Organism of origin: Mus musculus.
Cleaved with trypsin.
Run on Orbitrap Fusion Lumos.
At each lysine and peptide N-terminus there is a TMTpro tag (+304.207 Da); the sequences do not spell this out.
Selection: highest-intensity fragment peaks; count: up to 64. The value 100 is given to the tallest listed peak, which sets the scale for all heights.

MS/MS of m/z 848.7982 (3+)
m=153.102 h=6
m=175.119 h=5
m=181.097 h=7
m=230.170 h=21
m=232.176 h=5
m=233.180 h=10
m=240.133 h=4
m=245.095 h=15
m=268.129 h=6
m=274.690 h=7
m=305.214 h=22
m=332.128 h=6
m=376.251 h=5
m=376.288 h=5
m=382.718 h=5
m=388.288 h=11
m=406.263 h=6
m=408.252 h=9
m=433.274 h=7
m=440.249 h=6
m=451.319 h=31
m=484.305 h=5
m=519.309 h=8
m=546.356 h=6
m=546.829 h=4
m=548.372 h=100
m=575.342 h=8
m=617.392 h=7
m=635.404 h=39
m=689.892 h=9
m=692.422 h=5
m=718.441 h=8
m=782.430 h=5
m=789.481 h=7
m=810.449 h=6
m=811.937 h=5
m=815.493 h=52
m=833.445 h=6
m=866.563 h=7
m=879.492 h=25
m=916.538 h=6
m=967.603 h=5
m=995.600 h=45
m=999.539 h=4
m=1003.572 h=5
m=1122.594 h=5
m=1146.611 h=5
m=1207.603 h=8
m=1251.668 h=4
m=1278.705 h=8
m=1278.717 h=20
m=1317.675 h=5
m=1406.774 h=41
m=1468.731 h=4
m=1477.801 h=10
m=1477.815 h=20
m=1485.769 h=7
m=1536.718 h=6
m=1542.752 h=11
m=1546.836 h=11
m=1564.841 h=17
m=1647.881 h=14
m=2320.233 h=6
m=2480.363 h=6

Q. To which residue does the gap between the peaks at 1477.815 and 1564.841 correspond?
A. The difference is 87.026, which corresponds to serine (S), residue mass 87.032.

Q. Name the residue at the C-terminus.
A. It is lysine (K).

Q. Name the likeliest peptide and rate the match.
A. EKEPGEQASTPM[Oxidation]SPK (prob. 0.99)

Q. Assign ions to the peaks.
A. 245.095 [internal PM[Oxidation]], 274.690 [y2^2], 305.214 [intact tag], 332.128 [internal PM[Oxidation]S], 382.718 [y4-H2O^2], 406.263 [a1], 408.252 [y5-CH4SO^2], 440.249 [y5^2], 451.319 [y1], 546.829 [b4^2], 548.372 [y2], 575.342 [b5^2], 617.392 [y3-H2O], 635.404 [y3], 718.441 [y4-CH4SO], 815.493 [y5-CH4SO], 833.445 [b10^2], 866.563 [b2], 879.492 [y5], 916.538 [y6-CH4SO], 967.603 [a3], 995.600 [b3], 1003.572 [y7-CH4SO], 1278.717 [b6], 1406.774 [b7], 1477.815 [b8], 1546.836 [b9-H2O], 1564.841 [b9], 1647.881 [b10-H2O]

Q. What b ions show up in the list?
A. b2, b3, b4, b5, b6, b7, b8, b9 and b10.